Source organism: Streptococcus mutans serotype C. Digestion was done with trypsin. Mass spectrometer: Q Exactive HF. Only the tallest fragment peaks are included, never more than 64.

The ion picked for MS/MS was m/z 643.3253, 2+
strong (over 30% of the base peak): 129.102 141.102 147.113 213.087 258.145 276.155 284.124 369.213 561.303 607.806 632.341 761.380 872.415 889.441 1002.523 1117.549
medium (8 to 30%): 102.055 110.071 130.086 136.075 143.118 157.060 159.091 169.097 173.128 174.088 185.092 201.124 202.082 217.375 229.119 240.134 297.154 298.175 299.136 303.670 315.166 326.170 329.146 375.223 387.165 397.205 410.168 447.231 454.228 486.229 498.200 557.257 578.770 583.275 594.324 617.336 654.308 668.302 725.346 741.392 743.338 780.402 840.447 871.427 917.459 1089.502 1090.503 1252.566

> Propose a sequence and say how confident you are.
APDIQEAWVEK
Match confidence: secure, 99%

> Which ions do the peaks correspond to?
147.113,y1
276.155,y2
375.223,y3
561.303,y4
632.341,y5
761.380,y6
889.441,y7
1002.523,y8
1117.549,y9
607.806,y10 2+
169.097,b2
284.124,b3
397.205,b4
654.308,b6
725.346,b7
129.102,y1-H2O
130.086,y1-NH3
258.145,y2-H2O
871.427,y7-H2O
872.415,y7-NH3
141.102,a2
369.213,a4
185.092,internal PD-CO
201.124,internal DI-CO
213.087,internal PD
229.119,internal DI
326.170,internal PDI
329.146,internal QEA
387.165,internal EAW
454.228,internal PDIQ
583.275,internal PDIQE
102.055,Imm-E
159.091,Imm-W

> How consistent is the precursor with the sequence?
Computed m/z 643.3248, giving +0.8 ppm error.

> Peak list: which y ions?
y1, y2, y3, y4, y5, y6, y7, y8, y9 and y10.